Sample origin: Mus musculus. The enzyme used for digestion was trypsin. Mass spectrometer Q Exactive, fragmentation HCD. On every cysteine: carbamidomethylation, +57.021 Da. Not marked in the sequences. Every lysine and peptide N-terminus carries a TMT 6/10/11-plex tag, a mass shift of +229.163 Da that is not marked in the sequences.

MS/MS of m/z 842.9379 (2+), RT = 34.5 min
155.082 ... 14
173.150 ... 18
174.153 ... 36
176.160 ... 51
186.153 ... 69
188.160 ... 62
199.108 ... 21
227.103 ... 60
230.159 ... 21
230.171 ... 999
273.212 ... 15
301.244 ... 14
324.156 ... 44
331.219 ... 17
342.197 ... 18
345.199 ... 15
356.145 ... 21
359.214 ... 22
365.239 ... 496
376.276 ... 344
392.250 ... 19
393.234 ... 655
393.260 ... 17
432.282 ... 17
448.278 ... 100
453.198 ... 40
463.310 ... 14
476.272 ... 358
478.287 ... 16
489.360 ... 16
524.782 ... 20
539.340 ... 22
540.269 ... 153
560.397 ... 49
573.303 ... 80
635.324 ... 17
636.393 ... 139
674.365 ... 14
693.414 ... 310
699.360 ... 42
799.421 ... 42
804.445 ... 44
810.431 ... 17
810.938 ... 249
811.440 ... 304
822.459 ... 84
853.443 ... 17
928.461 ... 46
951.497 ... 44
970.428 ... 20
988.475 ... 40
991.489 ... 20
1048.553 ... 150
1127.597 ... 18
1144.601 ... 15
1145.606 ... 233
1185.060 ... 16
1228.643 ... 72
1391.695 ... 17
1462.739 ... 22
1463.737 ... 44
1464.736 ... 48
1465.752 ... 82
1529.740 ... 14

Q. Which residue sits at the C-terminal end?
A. K, that is, lysine.

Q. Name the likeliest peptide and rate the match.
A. YM(+15.99)PPEEGPYK
Match confidence: near certain

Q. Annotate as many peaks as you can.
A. intact tag 230.17, b1 393.23, a1 365.24, b2-CH4SO 476.27, y1 376.28, y4 693.41, precursor-CH4SO++ M+1 811.44, precursor-CH4SO++ 810.94, y8 1145.61, b2 540.27, y7 1048.55, y3 636.39, y5 822.46, y8++ 573.30, y9-CH4SO 1228.64, int(PE) 227.10, b6-CH4SO 928.46, int(PPE) 324.16, y5-H2O 804.45, y6 951.50, b5-CH4SO 799.42, int(PPEE) 453.20, y2 539.34, int(PE-CO) 199.11, int(PEE) 356.15, y7++ 524.78, y8-H2O 1127.60, int(GP) 155.08

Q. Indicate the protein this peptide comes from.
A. Filamin-C (Flnc, Q8VHX6), residues 1029 to 1038.